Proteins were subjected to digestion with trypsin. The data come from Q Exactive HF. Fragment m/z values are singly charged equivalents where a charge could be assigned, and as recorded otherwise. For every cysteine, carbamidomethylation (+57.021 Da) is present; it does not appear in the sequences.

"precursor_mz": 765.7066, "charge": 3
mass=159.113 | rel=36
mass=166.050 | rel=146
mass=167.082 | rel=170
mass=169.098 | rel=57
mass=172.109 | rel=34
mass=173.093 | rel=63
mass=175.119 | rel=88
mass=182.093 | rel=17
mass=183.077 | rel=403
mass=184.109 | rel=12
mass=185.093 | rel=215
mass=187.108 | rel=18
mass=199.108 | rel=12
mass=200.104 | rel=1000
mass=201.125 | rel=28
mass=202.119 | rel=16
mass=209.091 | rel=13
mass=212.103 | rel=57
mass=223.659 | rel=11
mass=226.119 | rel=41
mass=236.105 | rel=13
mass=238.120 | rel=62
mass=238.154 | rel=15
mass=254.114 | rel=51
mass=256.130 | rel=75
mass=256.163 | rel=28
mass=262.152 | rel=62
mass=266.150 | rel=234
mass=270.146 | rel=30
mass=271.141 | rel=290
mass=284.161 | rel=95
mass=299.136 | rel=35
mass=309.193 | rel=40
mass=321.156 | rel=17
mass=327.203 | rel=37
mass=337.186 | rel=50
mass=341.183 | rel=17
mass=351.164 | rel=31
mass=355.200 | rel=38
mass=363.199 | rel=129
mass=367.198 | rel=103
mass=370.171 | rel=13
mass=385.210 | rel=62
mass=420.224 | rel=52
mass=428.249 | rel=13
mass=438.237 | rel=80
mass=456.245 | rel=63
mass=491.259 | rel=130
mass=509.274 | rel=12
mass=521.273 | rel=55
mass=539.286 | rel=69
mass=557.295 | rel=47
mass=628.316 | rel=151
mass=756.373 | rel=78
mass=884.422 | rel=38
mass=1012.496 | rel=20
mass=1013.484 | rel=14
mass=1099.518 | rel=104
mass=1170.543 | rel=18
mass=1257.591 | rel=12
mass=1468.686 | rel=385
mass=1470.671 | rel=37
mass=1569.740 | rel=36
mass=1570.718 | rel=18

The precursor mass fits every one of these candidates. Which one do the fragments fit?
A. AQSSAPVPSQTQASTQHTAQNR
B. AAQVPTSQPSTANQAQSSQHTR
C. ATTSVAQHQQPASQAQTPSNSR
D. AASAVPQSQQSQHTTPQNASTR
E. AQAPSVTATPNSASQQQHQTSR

Which one? E, AQAPSVTATPNSASQQQHQTSR. The matched b and y ions number 3 for A, 3 for B, 3 for C, 2 for D and 13 for E.

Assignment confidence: almost certain, 99%
What each peak is:
b_2: 200.104
b_2-NH3: 183.077
y_13: 1468.686
b_3: 271.141
internal PSV-H2O: 266.150
internal PS: 185.093
internal PS-H2O: 167.082
y_5: 628.316
y_4: 491.259
y_3: 363.199
y_9: 1099.518
internal PSV: 284.161
y_1: 175.119
y_6: 756.373
internal APS: 256.130
internal TA: 173.093
internal PSVTA: 456.245
y_2: 262.152
internal PSVT: 385.210
internal APS-H2O: 238.120
internal AP: 169.098
internal PN: 212.103
b_3-NH3: 254.114
internal PSVTAT: 557.295
internal APSV: 355.200
y_14: 1569.740
internal SV-CO: 159.113
internal PNS: 299.136
a_2: 172.109
b_4-NH3: 351.164
internal ATP: 270.146
internal VT: 201.125
y_8: 1012.496
internal SV: 187.108
b_2-H2O: 182.093
internal PNSA: 370.171
internal PN-CO: 184.109
y_11: 1257.591
internal TP: 199.108